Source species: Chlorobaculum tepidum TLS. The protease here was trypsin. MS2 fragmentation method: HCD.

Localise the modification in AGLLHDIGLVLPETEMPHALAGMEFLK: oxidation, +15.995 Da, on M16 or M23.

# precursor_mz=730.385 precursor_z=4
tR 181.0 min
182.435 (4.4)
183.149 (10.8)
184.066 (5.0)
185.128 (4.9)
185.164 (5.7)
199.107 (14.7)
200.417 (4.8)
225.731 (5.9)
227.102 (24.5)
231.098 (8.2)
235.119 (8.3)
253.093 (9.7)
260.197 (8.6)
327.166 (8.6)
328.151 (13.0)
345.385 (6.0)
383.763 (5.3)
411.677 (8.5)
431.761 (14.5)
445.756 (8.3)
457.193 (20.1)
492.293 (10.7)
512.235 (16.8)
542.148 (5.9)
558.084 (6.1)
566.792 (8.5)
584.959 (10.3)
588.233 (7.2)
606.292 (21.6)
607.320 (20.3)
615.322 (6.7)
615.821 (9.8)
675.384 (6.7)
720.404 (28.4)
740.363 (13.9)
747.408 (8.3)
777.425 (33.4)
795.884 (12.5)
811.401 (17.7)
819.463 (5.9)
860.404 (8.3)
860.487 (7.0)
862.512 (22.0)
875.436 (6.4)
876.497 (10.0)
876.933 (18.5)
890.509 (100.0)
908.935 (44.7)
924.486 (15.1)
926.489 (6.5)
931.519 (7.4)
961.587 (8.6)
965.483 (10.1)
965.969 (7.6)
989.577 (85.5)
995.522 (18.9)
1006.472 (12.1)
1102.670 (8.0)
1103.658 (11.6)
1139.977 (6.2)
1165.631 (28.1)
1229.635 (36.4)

Agreement with y7 at 811.401, y9 at 995.522 and y11 at 1229.635 is found for M23 but not for M16. M23 is the site: AGLLHDIGLVLPETEMPHALAGM[Oxidation]EFLK.

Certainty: high
Peak identities:
185.13: int(AL)
199.11: int(PE-28)
227.10: int(PE)
231.10: int(ET)
235.12: int(PH)
253.09: int(HD)
260.20: y2
328.15: int(PET)
445.76: b9^2
457.19: int(PETE)
492.29: b5
566.79: y10^2
588.23: int(PETEM)
606.29: y16^3
607.32: b6
615.32: y11^2
615.82: y11^2 13C
720.40: b7
740.36: y6
747.41: y7-64
777.43: b8
795.88: y14^2
811.40: y7
860.40: y15^2
860.49: y8-64
862.51: a9
876.93: y16-64^2
890.51: b9
908.94: y16^2
924.49: y8
931.52: y9-64
961.59: a10
965.48: y17^2
989.58: b10
995.52: y9
1102.67: b11
1165.63: y11-64
1229.64: y11